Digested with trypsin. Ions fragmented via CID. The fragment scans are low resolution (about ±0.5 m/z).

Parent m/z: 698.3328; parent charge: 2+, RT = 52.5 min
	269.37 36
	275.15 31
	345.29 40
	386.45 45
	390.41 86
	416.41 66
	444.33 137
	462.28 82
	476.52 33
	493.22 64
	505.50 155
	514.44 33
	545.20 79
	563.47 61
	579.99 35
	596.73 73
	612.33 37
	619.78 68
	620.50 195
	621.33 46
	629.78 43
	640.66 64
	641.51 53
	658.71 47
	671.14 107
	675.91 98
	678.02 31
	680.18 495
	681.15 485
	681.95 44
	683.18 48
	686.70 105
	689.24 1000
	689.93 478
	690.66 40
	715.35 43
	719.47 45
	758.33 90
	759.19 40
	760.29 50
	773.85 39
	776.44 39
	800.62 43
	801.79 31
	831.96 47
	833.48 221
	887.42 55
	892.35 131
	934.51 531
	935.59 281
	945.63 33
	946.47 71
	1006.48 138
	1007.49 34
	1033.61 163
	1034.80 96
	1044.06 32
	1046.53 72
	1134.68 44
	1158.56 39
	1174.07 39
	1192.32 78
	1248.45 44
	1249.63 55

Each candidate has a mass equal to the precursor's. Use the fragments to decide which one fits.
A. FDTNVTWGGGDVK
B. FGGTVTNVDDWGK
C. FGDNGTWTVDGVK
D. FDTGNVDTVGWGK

The answer is B. The b and y ions that match come to 3 for A, 16 for B, 3 for C and 5 for D.

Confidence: firm, 99%
Peak labels:
345.29	b4-H2O
390.41	y3
444.33	b5-H2O
462.28	b5
505.50	y4
563.47	b6
620.50	y5
621.33	y5 M+1
689.24	parent-H2O++
719.47	y6
758.33	b8-H2O
759.19	b8-H2O M+1
776.44	b8
833.48	y7
934.51	y8
935.59	y8 M+1
1006.48	b10
1007.49	b10 M+1
1033.61	y9
1034.80	y9 M+1
1134.68	y10
1249.63	b12